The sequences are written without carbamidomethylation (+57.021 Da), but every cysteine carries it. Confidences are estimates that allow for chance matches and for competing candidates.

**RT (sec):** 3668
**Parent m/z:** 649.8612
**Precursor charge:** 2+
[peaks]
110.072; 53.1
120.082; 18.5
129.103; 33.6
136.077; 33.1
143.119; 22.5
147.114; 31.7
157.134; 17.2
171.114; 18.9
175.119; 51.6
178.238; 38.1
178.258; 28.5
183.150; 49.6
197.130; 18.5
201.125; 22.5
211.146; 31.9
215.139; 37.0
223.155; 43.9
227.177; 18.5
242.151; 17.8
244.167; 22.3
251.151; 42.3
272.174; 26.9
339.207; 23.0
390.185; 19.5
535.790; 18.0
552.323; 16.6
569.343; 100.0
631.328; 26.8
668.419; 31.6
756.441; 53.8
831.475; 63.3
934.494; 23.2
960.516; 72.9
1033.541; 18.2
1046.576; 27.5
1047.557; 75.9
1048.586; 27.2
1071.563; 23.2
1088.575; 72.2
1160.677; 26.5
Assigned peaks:
- 272.174: y2
- 569.343: y5
- 668.419: y6
- 831.475: y7
- 960.516: y8
- 1088.575: y9
- 211.146: b2
- 339.207: b3
- 552.323: y5-NH3
- 1071.563: y9-NH3
- 535.790: y9-H2O(2+)
- 183.150: a2
- 197.130: VP internal
- 201.125: LS internal
- 242.151: LQ internal
- 136.077: imm. Y
ID: PLQEYVPLSRP 99%
Modifications: none
Chemical formula: C60H95N15O17
Mass error: +3.7 ppm
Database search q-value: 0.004
Measured neutral mass: 1297.708 Da
Order taken from the database: P1-L2, P7-S9, R10-P11

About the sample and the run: Organism of origin: Moorella thermoacetica ATCC 39073. Sample details: strain: ATCC 39073. Proteins were cut into peptides with trypsin. MS/MS on Orbitrap Fusion Lumos, fragmentation by HCD.